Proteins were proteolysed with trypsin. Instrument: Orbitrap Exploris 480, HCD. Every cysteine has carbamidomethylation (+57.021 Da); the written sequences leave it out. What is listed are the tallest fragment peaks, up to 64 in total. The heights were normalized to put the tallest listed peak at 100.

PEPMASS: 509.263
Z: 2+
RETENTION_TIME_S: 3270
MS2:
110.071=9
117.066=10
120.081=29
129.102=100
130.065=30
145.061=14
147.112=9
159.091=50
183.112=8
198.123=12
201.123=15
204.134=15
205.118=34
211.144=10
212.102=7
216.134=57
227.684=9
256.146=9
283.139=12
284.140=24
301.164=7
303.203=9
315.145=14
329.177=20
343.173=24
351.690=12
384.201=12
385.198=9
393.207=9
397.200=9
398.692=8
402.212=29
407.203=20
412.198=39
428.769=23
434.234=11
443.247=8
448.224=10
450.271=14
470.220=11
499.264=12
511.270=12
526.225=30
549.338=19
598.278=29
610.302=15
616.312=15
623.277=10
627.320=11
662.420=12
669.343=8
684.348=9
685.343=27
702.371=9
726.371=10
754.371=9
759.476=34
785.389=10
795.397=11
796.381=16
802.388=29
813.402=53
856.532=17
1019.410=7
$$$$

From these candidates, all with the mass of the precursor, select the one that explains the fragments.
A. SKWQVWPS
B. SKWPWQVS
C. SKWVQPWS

Selected: B, SKWPWQVS. Matching b and y ions: 4 for A, 10 for B and 4 for C.

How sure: 95%
Fragment annotation:
mz,ion
159.091,W immonium
198.123,b2-H2O
205.118,y2
216.134,b2
343.173,b5++
384.201,b3-H2O
398.692,b6-NH3++
402.212,b3
407.203,b6++
412.198,int. PWQ
448.224,b7-NH3++
470.220,int. WPW
499.264,b4
598.278,int. WPWQ
616.312,y5
685.343,b5
795.397,b6-H2O
796.381,b6-NH3
802.388,y6
813.402,b6